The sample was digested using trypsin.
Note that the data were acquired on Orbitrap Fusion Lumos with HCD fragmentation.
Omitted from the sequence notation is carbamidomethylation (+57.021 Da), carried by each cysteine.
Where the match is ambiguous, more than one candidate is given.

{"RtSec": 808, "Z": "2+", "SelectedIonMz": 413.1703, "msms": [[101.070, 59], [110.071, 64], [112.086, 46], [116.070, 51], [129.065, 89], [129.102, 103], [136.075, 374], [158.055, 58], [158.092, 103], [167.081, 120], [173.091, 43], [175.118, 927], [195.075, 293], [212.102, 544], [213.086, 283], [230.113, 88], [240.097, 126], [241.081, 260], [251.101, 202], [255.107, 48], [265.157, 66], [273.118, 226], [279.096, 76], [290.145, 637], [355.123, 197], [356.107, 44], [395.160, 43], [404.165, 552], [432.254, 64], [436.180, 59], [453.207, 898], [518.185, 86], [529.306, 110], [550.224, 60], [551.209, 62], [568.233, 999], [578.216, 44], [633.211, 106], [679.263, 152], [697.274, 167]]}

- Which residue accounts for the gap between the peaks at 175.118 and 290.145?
  It works out to 115.027, which fits aspartate (D) (residue mass 115.027).

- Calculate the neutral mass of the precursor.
  824.326 Da [(m/z − 1.00728) × 2].

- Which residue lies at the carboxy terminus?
  Arginine, written R.

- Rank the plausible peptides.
  EAGDYDR (fairly confident)

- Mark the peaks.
    101.070 internal-AG-CO
  112.086 immonium R-NH3
  129.065 internal-AG
  136.075 immonium Y
  158.092 y1-NH3
  173.091 a2
  175.118 y1
  230.113 a3
  240.097 b3-H2O
  251.101 internal-DY-CO
  273.118 y2-NH3
  279.096 internal-DY
  290.145 y2
  355.123 b4-H2O
  404.165 precursor-H2O++
  436.180 y3-NH3
  453.207 y3
  518.185 b5-H2O
  550.224 y4-H2O
  551.209 y4-NH3
  568.233 y4
  633.211 b6-H2O
  679.263 y6-NH3

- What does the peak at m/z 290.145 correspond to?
  m/z 290.145, ion y2, the last 2 residues (DR), charge 1+.

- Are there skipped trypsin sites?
  No missed sites.